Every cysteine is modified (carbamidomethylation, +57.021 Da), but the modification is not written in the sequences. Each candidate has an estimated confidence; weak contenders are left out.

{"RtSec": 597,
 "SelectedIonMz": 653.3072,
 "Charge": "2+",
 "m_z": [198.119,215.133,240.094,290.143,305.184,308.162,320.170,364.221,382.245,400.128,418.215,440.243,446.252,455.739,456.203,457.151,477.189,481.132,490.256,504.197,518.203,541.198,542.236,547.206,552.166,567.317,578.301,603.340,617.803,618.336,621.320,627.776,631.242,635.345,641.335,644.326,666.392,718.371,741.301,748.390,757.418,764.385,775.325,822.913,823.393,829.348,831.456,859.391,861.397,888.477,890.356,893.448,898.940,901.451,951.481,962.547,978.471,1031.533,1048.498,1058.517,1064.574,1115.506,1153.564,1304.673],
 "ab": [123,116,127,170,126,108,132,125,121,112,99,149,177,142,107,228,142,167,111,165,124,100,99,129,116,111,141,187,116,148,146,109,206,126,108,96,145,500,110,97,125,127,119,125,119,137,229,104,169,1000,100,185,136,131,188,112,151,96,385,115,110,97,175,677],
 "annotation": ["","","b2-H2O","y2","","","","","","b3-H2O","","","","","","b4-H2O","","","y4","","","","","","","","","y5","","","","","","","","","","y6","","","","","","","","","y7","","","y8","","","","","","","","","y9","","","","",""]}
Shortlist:
- EQCGLDLSIDR (99%)
PTMs: only the fixed ones
Explained intensity: 29%
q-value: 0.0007
Protein's organism: Mus musculus
Neutral mass: 1304.600 Da

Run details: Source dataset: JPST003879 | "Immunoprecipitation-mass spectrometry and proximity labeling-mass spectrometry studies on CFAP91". organism=Mus musculus. Sample conditions: method: nanoLC-MS/MS, timsTOF Pro. Digestion of the proteins employed trypsin.